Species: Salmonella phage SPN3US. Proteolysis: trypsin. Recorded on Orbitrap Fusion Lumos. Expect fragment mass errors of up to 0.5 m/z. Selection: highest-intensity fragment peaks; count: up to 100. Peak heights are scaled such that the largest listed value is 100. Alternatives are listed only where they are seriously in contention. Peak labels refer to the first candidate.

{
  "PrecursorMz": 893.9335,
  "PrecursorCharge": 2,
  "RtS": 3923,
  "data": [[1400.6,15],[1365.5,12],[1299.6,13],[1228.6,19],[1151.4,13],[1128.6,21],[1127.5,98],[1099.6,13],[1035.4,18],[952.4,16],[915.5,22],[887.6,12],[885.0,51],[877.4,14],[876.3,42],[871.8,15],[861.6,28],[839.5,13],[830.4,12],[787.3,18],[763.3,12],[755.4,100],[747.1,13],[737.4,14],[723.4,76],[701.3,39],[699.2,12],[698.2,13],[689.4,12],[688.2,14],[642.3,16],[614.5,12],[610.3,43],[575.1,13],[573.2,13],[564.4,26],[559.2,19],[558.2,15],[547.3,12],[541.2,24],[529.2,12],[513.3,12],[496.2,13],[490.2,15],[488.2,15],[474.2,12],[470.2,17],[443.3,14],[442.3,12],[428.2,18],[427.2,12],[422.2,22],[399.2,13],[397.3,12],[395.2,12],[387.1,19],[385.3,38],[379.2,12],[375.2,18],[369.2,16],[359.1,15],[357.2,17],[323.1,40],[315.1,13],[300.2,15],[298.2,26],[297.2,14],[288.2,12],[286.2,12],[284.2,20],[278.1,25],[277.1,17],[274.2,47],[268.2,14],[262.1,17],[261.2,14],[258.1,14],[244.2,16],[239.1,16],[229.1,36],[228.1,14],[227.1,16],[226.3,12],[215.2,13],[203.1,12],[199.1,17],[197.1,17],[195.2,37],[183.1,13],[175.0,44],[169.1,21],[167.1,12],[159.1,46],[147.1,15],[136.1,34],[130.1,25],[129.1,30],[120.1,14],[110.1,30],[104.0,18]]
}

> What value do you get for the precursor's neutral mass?
A neutral mass of 1785.852 Da follows from (m/z − 1.00728) × 2.

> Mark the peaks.
104.0 imm. M, 110.1 imm. H, 167.1 a(2)+, 175.0 y(1)+, 195.2 b(2)+, 229.1 y(2)-NH3+, 323.1 b(3)+, 359.1 y(3)+, 422.2 b(4)+, 490.2 y(4)+, 496.2 y(9)++, 763.3 y(7)+, 876.3 y(8)+, 877.4 y(8)+ isotope, 885.0 parent-H2O++, 1365.5 y(12)+

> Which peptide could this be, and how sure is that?
GHQVTLC(+57.02)DLSGEMIAR [firm]

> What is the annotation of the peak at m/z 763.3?
At m/z 763.3 the ion is y(7)+, which denotes the last 7 residues (SGEMIAR), charge 1+.

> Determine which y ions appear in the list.
y1, y3, y4, y7, y8, y9 and y12.

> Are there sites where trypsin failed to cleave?
The peptide contains none.